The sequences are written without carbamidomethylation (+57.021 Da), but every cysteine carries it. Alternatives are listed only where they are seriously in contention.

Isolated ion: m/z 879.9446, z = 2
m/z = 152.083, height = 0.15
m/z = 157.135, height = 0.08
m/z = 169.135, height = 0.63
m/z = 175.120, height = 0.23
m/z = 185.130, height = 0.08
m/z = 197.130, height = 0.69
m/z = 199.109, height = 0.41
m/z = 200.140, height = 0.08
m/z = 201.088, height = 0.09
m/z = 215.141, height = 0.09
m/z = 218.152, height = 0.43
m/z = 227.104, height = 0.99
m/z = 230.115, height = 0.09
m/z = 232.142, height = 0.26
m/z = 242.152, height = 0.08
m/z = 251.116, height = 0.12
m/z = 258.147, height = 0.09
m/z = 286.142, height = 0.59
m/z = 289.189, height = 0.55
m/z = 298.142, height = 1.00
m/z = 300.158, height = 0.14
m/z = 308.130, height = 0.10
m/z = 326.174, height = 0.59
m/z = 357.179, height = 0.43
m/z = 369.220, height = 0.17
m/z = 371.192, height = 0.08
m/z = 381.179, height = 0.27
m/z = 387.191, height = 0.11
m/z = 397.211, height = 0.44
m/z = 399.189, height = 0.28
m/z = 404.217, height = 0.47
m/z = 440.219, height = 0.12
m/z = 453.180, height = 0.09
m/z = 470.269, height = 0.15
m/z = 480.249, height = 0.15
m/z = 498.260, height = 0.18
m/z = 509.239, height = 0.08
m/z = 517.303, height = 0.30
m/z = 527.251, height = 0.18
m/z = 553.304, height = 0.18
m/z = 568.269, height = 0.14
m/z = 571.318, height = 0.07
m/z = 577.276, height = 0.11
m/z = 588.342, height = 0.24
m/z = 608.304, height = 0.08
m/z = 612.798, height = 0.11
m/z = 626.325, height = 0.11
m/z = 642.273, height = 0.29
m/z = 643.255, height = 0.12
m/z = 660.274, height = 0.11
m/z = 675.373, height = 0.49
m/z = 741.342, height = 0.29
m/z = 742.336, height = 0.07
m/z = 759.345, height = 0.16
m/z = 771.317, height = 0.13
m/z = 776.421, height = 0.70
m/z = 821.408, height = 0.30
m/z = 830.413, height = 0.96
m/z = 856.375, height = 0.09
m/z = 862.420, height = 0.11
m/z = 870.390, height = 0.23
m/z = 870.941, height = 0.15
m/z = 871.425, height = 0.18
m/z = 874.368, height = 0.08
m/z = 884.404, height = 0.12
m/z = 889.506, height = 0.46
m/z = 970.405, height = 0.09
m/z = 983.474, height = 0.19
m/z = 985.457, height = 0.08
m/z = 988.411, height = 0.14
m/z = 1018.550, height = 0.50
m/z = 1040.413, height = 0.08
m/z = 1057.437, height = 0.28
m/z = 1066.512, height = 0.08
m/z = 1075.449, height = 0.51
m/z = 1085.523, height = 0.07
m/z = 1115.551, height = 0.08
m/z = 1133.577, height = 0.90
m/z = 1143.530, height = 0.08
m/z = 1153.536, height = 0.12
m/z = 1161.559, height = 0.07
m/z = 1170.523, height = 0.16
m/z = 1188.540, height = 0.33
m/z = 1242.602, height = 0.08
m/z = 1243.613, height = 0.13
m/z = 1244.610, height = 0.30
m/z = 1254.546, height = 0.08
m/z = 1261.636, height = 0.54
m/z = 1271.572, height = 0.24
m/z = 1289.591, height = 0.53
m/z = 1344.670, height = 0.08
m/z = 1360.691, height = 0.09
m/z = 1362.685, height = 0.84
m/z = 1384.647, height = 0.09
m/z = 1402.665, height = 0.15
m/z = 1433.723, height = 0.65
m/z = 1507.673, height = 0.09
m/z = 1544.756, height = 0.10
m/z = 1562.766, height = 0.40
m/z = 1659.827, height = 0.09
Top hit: VPEATQDELTSALDAAK
Conf.: near certain, 99%
Not ruled out: none found
Mods: none; Chemical formula: C74H123N19O30; Monoisotopic mass: 1757.8683 Da; Error: +3.6 ppm; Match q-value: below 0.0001; From protein: Probable methylmalonate-semialdehyde/malonate-semialdehyde dehydrogenase [acylating], mitochondrial (A0A8R1WNM9); Protein's organism: Bombyx mori; Precursor neutral mass: 1757.875 Da
Fragment matches: 218.152 y2, 289.189 y3, 404.217 y4, 517.303 y5, 588.342 y6, 675.373 y7, 776.421 y8, 889.506 y9, 1018.550 y10, 1133.577 y11, 1261.636 y12, 1362.685 y13, 1433.723 y14, 1562.766 y15, 1659.827 y16, 830.413 y16++, 197.130 b2, 326.174 b3, 397.211 b4, 498.260 b5, 626.325 b6, 741.342 b7, 870.390 b8, 983.474 b9, 1242.602 b12, 200.140 y2-H2O, 387.191 y4-NH3, 571.318 y6-NH3, 1244.610 y12-NH3, 1344.670 y13-H2O, 1544.756 y15-H2O, 821.408 y16-H2O++, 480.249 b5-H2O, 608.304 b6-H2O, 1066.512 b10-H2O, 1153.536 b11-H2O, 169.135 a2, 870.941 precursor-H2O++, 157.135 internal AL-CO, 185.130 internal AL, 199.109 internal PE-CO, 201.088 internal EA, 215.141 internal LT, 227.104 internal PE, 230.115 internal TQ, 298.142 internal PEA, 300.158 internal ALD, 371.192 internal ALDA, 399.189 internal PEAT, 527.251 internal PEATQ, 642.273 internal PEATQD

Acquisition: Sample species: Bombyx mori. Conditions of this sample: material: whole animal; time: egg, freshly laid (white); stage: egg. Digestion enzyme: trypsin. Tandem mass spectra were obtained on Orbitrap Exploris 480 by means of HCD fragmentation.